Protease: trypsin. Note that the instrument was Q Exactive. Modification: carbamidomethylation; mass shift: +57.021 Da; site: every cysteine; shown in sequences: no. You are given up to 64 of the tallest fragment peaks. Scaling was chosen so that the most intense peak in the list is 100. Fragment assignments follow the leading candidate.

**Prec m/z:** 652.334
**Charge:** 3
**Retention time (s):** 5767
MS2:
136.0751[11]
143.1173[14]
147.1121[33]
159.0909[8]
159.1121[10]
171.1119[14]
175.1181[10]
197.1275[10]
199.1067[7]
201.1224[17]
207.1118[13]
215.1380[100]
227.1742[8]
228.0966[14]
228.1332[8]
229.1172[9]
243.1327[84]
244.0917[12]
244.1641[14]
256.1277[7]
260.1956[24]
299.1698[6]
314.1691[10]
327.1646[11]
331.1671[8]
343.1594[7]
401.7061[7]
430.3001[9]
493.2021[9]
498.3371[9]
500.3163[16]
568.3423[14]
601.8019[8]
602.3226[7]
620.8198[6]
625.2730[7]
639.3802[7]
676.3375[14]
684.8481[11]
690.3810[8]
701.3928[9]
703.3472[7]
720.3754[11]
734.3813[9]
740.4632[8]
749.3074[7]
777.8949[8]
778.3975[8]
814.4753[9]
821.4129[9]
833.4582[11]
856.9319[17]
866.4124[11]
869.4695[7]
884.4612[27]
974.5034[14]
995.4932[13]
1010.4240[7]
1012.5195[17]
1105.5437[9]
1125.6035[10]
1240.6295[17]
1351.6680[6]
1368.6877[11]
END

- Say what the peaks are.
  y1 +K (147.11), y2 +I (260.20), y4 +AV (430.30), y6 +ME (690.38), y8 +GH (884.46), y9 +Q (1012.52), y10 +I (1125.60), y11 +D (1240.63), y11++ (620.82), y12 +Q (1368.69), y12++ (684.85), y13++ +V (734.38), y14++ +S (777.89), y15++ +S (821.41), y16++ +A (856.93), b2 +LE (243.13), b3 +A (314.17), y9-NH3 (995.49), y12-NH3 (1351.67), y12-NH3++ (676.34), a2 (215.14), internal-AV-CO (143.12), internal-AV (171.11), internal-DI-CO (201.12), internal-VQ (228.13), internal-DI (229.12), internal-QD (244.09), internal-IQG (299.17), internal-VQD (343.16), y14++ iso1 (778.40)

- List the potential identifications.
  LEASSVQDIQGHMEAVIK (0.99)